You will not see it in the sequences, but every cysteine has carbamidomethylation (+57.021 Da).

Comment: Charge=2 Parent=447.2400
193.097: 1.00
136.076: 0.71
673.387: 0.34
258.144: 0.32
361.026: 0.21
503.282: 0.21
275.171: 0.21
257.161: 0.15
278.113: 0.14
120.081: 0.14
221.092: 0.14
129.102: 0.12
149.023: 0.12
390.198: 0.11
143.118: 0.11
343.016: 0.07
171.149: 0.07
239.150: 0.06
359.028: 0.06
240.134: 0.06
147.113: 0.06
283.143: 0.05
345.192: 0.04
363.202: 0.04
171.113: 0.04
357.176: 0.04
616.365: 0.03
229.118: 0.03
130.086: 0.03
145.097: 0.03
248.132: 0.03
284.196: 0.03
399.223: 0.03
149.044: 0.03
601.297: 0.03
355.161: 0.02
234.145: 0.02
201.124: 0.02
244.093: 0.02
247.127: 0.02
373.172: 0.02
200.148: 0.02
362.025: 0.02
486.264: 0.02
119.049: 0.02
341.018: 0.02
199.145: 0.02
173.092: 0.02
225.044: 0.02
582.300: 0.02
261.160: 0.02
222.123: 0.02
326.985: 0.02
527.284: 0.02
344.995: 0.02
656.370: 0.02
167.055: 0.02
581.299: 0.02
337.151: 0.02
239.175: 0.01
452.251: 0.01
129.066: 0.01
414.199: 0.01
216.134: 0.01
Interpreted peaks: [(147.113, "y1"), (275.171, "y2"), (390.198, "y3"), (503.282, "y4"), (616.365, "y5"), (673.387, "y6"), (221.092, "b2"), (278.113, "b3"), (129.102, "y1-H2O"), (130.086, "y1-NH3"), (257.161, "y2-H2O"), (258.144, "y2-NH3"), (373.172, "y3-NH3"), (601.297, "b6-H2O"), (193.097, "a2"), (143.118, "int GI-CO"), (171.113, "int GI"), (201.124, "int LD-CO"), (229.118, "int LD"), (244.093, "int DQ"), (284.196, "int GIL"), (357.176, "int LDQ"), (399.223, "int GILD"), (136.076, "Y immonium")]
Peptide candidates:
* GYGILDQK [0.99]
Monoisotopic mass: 892.4654 Da | Mass error: +0.0 ppm | Bond coverage: 6 of 7 | Source protein: Protein canopy homolog 3 (CNPY3, Q9BT09) | Position in protein: 76-83 | Observed mass: 892.465 Da | Stretches of unproven order: G1-Y2

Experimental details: The biological source of the sample is Homo sapiens. Fragmentation method: HCD.